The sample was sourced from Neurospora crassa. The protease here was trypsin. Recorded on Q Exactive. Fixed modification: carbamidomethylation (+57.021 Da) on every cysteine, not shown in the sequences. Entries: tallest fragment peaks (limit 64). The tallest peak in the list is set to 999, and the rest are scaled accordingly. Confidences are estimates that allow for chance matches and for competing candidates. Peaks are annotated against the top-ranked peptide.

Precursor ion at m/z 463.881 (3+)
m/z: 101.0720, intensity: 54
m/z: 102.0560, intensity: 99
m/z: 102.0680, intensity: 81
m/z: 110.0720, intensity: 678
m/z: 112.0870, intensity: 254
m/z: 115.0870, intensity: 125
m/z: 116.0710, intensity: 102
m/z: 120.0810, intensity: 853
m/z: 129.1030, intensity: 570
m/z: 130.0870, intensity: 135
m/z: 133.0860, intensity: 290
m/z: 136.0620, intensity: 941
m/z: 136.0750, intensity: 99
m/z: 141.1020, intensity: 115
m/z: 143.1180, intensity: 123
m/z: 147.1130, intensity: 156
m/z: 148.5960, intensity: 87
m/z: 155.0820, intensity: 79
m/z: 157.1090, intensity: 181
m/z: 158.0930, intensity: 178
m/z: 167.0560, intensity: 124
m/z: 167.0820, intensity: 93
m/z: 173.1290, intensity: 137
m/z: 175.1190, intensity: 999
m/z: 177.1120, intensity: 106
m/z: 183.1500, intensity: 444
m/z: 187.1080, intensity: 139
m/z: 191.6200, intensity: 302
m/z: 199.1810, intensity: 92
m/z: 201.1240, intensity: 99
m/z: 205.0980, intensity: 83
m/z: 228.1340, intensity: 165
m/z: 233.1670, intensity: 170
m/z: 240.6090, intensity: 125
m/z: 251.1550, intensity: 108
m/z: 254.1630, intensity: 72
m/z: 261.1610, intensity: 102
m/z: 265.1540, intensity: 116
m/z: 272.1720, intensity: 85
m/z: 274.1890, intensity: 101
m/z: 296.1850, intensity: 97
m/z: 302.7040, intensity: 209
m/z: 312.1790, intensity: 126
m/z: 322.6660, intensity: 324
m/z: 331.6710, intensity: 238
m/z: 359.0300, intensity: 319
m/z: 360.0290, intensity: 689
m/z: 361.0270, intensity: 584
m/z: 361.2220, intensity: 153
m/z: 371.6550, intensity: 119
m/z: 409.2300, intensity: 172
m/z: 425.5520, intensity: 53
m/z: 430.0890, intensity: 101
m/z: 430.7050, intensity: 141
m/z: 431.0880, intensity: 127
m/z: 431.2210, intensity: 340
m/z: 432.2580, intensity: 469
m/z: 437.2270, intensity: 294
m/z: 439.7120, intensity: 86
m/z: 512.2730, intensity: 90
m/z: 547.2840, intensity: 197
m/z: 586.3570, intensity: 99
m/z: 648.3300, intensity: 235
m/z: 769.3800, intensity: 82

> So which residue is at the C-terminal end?
The residue is arginine (R).

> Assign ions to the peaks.
y1 +R: 175.1190
y2 +V: 274.1890
y3 +S: 361.2220
y4 +A: 432.2580
y5 +D: 547.2840
y6 +T: 648.3300
b2^2 +RR: 157.1090
b3^2 +S(+79.97): 240.6090
b5^2 +FD: 371.6550
y1-17: 158.0930
b2-17: 296.1850
b2-17^2: 148.5960
b3-98^2: 191.6200
b4-98^2: 265.1540
b5-98^2: 322.6660
b7-98^2: 430.7050
p-98^3: 431.2210
immonium R-17: 112.0870
immonium F: 120.0810

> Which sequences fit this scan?
RRS(+79.97)FDTDASVR
Estimated confidence: 0.99

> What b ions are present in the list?
b2, b3 and b5.

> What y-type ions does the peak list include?
y1, y2, y3, y4, y5 and y6.

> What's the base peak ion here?
You are looking at y1 at m/z 175.1190, which corresponds to the last residue (R), charge 1+.

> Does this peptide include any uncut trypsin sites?
2 in total, after R1 and R2.